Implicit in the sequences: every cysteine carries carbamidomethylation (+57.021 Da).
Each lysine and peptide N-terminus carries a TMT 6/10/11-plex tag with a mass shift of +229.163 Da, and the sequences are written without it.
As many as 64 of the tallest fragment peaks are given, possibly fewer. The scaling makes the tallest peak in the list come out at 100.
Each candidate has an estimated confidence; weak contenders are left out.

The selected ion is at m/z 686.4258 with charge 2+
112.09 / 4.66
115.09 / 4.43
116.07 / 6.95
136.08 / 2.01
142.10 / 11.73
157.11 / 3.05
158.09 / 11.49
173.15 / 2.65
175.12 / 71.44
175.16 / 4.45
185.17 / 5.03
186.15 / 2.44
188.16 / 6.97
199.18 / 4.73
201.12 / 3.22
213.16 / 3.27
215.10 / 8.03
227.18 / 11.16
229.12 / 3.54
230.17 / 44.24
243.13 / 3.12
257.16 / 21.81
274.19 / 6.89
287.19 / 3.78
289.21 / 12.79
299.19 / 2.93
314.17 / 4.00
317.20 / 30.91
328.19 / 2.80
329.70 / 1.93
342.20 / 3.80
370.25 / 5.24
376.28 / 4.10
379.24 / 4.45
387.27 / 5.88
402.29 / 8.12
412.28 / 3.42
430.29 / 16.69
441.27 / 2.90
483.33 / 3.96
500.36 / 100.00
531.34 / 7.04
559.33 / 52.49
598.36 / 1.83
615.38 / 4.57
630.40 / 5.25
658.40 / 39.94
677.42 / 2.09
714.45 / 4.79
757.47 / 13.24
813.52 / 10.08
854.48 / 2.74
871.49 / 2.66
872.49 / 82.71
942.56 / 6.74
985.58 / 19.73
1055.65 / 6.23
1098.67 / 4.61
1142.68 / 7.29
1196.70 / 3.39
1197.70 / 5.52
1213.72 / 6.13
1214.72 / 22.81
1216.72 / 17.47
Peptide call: SLEVVDLLVR, 99%
Mods: only the fixed ones | Theoretical neutral mass: 1370.8336 Da | Error: +2.5 ppm | Explained intensity: 85% | Cleavages seen: 9 of 9 | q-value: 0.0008 | Observed mass: 1370.837 Da
Interpreted peaks:
112.09 / 4.66 "immonium R-NH3"
115.09 / 4.43 "?"
116.07 / 6.95 "?"
136.08 / 2.01 "?"
142.10 / 11.73 "?"
157.11 / 3.05 "y(1)-H2O"
158.09 / 11.49 "y(1)-NH3"
173.15 / 2.65 "?"
175.12 / 71.44 "y(1)"
175.16 / 4.45 "?"
185.17 / 5.03 "internal LV-CO"
186.15 / 2.44 "?"
188.16 / 6.97 "?"
199.18 / 4.73 "internal LL-CO"
201.12 / 3.22 "internal EV-CO"
213.16 / 3.27 "internal LV"
215.10 / 8.03 "internal VD"
227.18 / 11.16 "internal LL"
229.12 / 3.54 "internal EV"
230.17 / 44.24 "cleaved tag"
243.13 / 3.12 "internal LE"
257.16 / 21.81 "y(2)-NH3"
274.19 / 6.89 "y(2)"
287.19 / 3.78 "?"
289.21 / 12.79 "a(1)"
299.19 / 2.93 "y(5)-H2O(2+)"
314.17 / 4.00 "internal VVD"
317.20 / 30.91 "b(1)"
328.19 / 2.80 "internal EVV"
329.70 / 1.93 "?"
342.20 / 3.80 "internal LEV"
370.25 / 5.24 "y(3)-NH3"
376.28 / 4.10 "?"
379.24 / 4.45 "?"
387.27 / 5.88 "y(3)"
402.29 / 8.12 "a(2)"
412.28 / 3.42 "b(2)-H2O"
430.29 / 16.69 "b(2)"
441.27 / 2.90 "internal LEVV"
483.33 / 3.96 "y(4)-NH3"
500.36 / 100.00 "y(4)"
531.34 / 7.04 "a(3)"
559.33 / 52.49 "b(3)"
598.36 / 1.83 "y(5)-NH3"
615.38 / 4.57 "y(5)"
630.40 / 5.25 "a(4)"
658.40 / 39.94 "b(4)"
677.42 / 2.09 "parent-H2O(2+)"
714.45 / 4.79 "y(6)"
757.47 / 13.24 "b(5)"
813.52 / 10.08 "y(7)"
854.48 / 2.74 "b(6)-H2O"
871.49 / 2.66 "?"
872.49 / 82.71 "b(6)"
942.56 / 6.74 "y(8)"
985.58 / 19.73 "b(7)"
1055.65 / 6.23 "y(9)"
1098.67 / 4.61 "b(8)"
1142.68 / 7.29 "?"
1196.70 / 3.39 "?"
1197.70 / 5.52 "?"
1213.72 / 6.13 "?"
1214.72 / 22.81 "?"
1216.72 / 17.47 "?"

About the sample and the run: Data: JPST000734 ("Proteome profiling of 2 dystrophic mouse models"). The specimen is from Mus musculus. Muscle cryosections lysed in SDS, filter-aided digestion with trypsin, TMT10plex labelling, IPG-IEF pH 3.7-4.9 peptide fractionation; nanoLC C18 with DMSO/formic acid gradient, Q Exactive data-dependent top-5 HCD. The digestion used trypsin. The spectra come from Q Exactive, and fragmentation was by HCD.